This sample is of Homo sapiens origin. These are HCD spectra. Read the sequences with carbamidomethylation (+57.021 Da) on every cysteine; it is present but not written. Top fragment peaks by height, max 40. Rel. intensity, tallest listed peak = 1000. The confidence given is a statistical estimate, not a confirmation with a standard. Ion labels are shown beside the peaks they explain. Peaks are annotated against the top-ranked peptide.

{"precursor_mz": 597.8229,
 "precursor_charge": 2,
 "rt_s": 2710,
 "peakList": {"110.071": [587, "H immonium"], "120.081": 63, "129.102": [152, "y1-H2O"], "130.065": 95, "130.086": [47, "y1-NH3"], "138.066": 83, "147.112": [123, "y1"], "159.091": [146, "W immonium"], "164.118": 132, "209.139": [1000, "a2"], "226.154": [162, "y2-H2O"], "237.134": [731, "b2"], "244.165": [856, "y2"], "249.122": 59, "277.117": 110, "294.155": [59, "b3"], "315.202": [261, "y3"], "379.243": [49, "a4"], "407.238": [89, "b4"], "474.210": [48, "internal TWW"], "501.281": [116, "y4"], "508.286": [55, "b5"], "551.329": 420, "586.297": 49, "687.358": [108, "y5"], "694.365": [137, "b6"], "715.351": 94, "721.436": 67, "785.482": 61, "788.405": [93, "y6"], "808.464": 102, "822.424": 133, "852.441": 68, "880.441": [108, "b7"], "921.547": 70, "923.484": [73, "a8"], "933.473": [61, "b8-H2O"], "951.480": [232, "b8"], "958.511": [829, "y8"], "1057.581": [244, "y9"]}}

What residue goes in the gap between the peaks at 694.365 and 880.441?
The residue matching the gap of 186.076 is tryptophan (W), residue mass 186.079.

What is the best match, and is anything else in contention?
HVGITWWAPK
Reliability: 99%

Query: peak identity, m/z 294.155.
The ion at m/z 294.155 is b3, corresponding to the first 3 residues (HVG), charge 1+.

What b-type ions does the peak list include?
b2, b3, b4, b5, b6, b7 and b8.

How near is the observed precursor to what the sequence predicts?
Error in ppm: -2.8 (calculated m/z 597.8246).

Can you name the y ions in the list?
y1, y2, y3, y4, y5, y6, y8 and y9.